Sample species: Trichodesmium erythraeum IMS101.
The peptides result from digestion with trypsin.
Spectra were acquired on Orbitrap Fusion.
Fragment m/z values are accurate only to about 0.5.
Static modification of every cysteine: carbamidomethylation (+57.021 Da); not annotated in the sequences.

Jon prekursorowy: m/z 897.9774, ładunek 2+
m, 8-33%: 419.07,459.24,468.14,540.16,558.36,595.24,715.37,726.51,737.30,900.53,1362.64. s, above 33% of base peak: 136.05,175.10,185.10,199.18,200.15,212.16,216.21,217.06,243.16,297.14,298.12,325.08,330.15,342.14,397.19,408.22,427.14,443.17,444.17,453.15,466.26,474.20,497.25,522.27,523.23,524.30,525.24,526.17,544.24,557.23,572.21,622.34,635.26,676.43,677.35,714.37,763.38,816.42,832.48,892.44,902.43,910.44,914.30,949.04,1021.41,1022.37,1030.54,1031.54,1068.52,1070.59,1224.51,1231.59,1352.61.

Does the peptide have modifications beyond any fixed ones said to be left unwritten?
No.

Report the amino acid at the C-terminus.
Lysine [K].

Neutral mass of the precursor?
In daltons, 1793.940, from (m/z − 1.00728) × 2.

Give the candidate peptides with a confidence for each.
TDILEANQFSTTTLLK - confident

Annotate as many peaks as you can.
{"217.06": "b2", "330.15": "b3", "443.17": "b4", "474.20": "y4", "572.21": "b5", "676.43": "y6", "763.38": "y7", "910.44": "y8", "1352.61": "y12"}

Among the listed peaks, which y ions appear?
y4, y6, y7, y8 and y12.

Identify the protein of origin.
Carbohydrate-selective porin OprB (Tery_4515, Q10W74), residues 209 to 224.